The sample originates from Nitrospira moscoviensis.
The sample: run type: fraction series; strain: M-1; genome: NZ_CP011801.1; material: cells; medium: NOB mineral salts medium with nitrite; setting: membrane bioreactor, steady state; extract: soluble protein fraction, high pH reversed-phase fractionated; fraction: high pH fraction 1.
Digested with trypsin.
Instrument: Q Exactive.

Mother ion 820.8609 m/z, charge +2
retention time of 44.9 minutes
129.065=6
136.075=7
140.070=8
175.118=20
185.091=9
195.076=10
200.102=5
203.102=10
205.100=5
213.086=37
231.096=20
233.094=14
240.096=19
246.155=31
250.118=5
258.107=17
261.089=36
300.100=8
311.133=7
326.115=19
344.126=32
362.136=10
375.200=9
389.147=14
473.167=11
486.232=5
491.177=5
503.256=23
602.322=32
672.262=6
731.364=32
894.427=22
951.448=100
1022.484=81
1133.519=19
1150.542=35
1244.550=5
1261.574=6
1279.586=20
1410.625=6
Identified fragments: y1 +R = 175.118, y2 +A = 246.155, y3 +E = 375.200, y4 +Q = 503.256, y5 +V = 602.322, y6 +E = 731.364, y7 +Y = 894.427, y8 +G = 951.448, y9 +A = 1022.484, y10 +Q = 1150.542, y11 +E = 1279.586, y12 +M = 1410.625, b2 +ET = 231.096, b3 +M = 362.136, b4 +E = 491.177, y4-NH3 = 486.232, y10-NH3 = 1133.519, y11-H2O = 1261.574, b2-H2O = 213.086, b3-H2O = 344.126, b4-H2O = 473.167, b6-H2O = 672.262, a2 = 203.102, int(AG) = 129.065, int(QA) = 200.102, int(TM-CO) = 205.100, int(TM) = 233.094, int(EQ-H2O) = 240.096, int(EQ) = 258.107, int(ME) = 261.089, int(MEQ) = 389.147, imm(Y) = 136.075
Plausible peptides:
1. ETMEQAGYEVQEAR: confident
Calculated mass: 1639.7148 Da; Intensity explained: 91%; Cleavages seen: 12 of 13; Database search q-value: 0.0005; Source protein: Signal transduction response regulator, receiver domain (NITMOv2_0172, A0A0K2G7M4); Taxon: Nitrospira moscoviensis; Order taken from the database: E1-T2